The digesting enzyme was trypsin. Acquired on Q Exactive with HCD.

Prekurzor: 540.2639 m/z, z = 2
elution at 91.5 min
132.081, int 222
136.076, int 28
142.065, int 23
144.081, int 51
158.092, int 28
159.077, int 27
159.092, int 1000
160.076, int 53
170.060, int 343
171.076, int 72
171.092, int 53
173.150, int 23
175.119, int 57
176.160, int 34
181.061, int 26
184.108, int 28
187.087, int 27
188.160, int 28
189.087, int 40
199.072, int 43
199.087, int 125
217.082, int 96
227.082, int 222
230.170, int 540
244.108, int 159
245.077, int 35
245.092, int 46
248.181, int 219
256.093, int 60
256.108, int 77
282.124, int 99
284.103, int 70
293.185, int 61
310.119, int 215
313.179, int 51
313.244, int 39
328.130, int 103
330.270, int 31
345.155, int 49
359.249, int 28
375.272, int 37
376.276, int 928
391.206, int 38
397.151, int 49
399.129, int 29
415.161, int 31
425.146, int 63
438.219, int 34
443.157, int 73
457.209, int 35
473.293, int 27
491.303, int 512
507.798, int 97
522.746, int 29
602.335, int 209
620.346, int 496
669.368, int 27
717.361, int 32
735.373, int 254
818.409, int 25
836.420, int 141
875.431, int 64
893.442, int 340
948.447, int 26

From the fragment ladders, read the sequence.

With m/z 540.2639 and charge 2+, the precursor has a neutral mass of 1078.513 Da.

y ladder, starting at 19.018 for water plus a proton, read from the C-terminus:
y1 376.276: +357.258 = K(+229.16)
y2 491.303: +115.027 = D
y3 620.346: +129.043 = E
y4 735.373: +115.027 = D
y5 836.420: +101.047 = T
y6 893.442: +57.022 = G
From the last y ion to the whole peptide (MH+): 186.08 = W

b fragments, read from the N-terminus, starting with one proton (1.007):
b2 244.108: +243.101 = a gap (could be D + Q, or E + N, or G + W, in either order)
b3 345.155: +101.047 = T

Answer: the peptide is WGTDEDK[TMT6plex], with calculated mass 1078.513 Da.

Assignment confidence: 0.99
Marked peaks: 376.276 [y1 +K[TMT6plex]]; 491.303 [y2 +D]; 620.346 [y3 +E]; 735.373 [y4 +D]; 836.420 [y5 +T]; 893.442 [y6 +G]; 244.108 [b2 +WG]; 345.155 [b3 +T]; 359.249 [y1-NH3]; 473.293 [y2-H2O]; 602.335 [y3-H2O]; 717.361 [y4-H2O]; 818.409 [y5-H2O]; 875.431 [y6-H2O]; 438.219 [y6-H2O^2]; 159.077 [int. GT]; 189.087 [int. TD-CO]; 199.072 [int. TD-H2O]; 217.082 [int. TD]; 245.077 [int. DE]; 159.092 [W immonium]; 230.170 [intact tag]